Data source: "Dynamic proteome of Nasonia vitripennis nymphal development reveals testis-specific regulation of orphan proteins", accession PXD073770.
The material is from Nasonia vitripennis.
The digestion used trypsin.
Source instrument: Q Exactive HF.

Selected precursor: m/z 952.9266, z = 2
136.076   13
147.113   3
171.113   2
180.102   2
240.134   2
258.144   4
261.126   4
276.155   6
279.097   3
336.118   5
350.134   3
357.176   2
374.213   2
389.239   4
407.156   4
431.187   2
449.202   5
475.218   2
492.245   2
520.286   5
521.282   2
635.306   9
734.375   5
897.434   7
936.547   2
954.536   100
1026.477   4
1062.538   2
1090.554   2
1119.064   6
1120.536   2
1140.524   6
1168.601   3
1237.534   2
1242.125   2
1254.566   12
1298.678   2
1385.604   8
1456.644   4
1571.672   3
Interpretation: LGYDAMNNEYVDMIEK
Match confidence: secure
Chemical formula: C82H125N19O29S2 | Calculated mass: 1903.8332 Da | Matched intensity: 44% | Cleavages seen: 13 of 15 | Organism: Nasonia vitripennis | Order not fixed by the main ion series: L1-G2, D12-M13
Labelled peaks:
136.076 immonium Y
147.113 y1
171.113 b2
258.144 y2-H2O
276.155 y2
279.097 YD internal
336.118 GYD internal
350.134 YDA internal
389.239 y3
407.156 NEY internal
431.187 b4-H2O
449.202 b4
635.306 y5
734.375 y6
897.434 y7
1026.477 y8
1140.524 y9
1237.534 y10-NH3
1254.566 y10
1385.604 y11
1456.644 y12
1571.672 y13